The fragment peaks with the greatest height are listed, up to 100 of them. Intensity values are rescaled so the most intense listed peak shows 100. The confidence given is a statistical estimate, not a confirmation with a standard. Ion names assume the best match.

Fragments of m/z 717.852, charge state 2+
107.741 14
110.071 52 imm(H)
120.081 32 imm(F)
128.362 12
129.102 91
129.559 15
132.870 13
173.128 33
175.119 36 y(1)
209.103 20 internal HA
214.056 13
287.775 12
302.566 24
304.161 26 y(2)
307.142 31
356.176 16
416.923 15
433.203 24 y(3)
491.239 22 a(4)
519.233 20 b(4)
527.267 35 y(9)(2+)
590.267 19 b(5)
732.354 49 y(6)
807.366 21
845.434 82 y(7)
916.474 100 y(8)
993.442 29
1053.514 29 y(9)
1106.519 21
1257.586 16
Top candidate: YAFHALALDEER
Estimated probability: 99%
Monoisotopic mass: 1433.6939 Da
Matched intensity: 59%
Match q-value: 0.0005
From protein: T6SS Phospholipase effector Tle1-like catalytic domain-containing protein (ASPBRDRAFT_167625, A0A1L9V2E8)
Residues: 206-217
Observed mass: 1433.689 Da

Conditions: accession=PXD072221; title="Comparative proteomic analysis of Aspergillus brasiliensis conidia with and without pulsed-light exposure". The analysed material came from Aspergillus brasiliensis CBS 101740. Proteins briefly migrated in SDS-PAGE, excised as a single band, cysteines alkylated, trypsin digested; label-free LC-MS/MS on a Q Exactive HF. Recorded for this sample: strain: CBS 101740; material: conidia; treatment: pulsed light; dose: 1.24 J/cm2. Digestion was done with trypsin. Instrument of acquisition: Q Exactive HF.